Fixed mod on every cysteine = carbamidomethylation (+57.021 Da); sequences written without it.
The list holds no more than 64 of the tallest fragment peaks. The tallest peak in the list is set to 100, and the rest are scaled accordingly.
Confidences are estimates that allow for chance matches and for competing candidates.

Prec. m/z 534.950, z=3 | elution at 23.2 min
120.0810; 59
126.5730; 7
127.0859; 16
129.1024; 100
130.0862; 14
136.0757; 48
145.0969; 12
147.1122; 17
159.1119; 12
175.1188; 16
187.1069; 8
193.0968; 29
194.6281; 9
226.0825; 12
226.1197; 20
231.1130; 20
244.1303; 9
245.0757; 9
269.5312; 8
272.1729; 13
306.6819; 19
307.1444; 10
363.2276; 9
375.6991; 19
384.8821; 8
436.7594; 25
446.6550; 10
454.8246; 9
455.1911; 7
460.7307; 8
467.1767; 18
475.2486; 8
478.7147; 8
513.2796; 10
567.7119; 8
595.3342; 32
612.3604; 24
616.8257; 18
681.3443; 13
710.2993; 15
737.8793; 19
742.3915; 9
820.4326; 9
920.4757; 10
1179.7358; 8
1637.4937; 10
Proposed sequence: KNQGTSDFLPSRPR (firm)
Molecular formula: C68H111N23O22; Calculated mass: 1601.8274 Da; Matched intensity: 33%; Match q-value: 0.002; Precursor neutral mass: 1601.828 Da; Order taken from the database: N2-Q3, G4-D7, P10-R12
Fragment annotation: imm F 120.0810 | y1 175.1188 | b2-NH3 226.1197 | y2 272.1729 | y5^2 306.6819 | y6^2 363.2276 | y7^2 436.7594 | y5-NH3 595.3342 | y5 612.3604 | y11^2 616.8257 | y13^2 737.8793

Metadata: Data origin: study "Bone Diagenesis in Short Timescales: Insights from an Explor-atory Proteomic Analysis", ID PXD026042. The origin of the sample is Rattus rattus. Recorded for this sample: material: limb bone; extract: acid-insoluble guanidine hydrochloride extract. Protease used: trypsin. Mass spectrometer used: Q Exactive HF.